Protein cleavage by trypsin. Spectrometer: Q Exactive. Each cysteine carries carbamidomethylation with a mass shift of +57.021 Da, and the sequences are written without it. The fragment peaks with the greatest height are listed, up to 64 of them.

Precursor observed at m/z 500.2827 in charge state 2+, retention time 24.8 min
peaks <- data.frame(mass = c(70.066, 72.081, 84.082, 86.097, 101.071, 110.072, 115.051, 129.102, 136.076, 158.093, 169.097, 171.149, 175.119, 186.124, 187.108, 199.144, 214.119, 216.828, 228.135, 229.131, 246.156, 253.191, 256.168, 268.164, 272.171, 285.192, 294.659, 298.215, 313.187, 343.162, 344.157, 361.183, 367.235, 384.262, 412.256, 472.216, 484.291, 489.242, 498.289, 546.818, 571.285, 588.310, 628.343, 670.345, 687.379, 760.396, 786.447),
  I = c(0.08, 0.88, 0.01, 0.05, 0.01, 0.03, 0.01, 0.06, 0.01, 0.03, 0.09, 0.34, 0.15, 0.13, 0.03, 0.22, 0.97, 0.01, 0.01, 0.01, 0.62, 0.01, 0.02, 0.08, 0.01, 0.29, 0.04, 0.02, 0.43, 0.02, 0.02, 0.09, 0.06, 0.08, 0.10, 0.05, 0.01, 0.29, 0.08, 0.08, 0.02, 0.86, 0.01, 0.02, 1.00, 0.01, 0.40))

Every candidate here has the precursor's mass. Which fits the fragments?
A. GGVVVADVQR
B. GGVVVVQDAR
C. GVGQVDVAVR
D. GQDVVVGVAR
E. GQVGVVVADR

Chosen: B (GGVVVVQDAR). For the b and y ions, the match counts are 9 for A, 12 for B, 3 for C, 2 for D and 2 for E.

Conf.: 99%
Interpreted peaks:
ion	m/z
V immonium	72.081
Q immonium	101.071
b(2)	115.051
y(1)-17	158.093
VV-28 internal	171.149
y(1)	175.119
a(3)	186.124
VV internal	199.144
b(3)	214.119
VQ internal	228.135
y(2)-17	229.131
y(2)	246.156
a(4)	285.192
y(5)(2+)	294.659
VVV internal	298.215
b(4)	313.187
VQD internal	343.162
y(3)-17	344.157
y(3)	361.183
a(5)	384.262
b(5)	412.256
y(4)-17	472.216
y(4)	489.242
y(5)-17	571.285
y(5)	588.310
y(6)	687.379
y(7)	786.447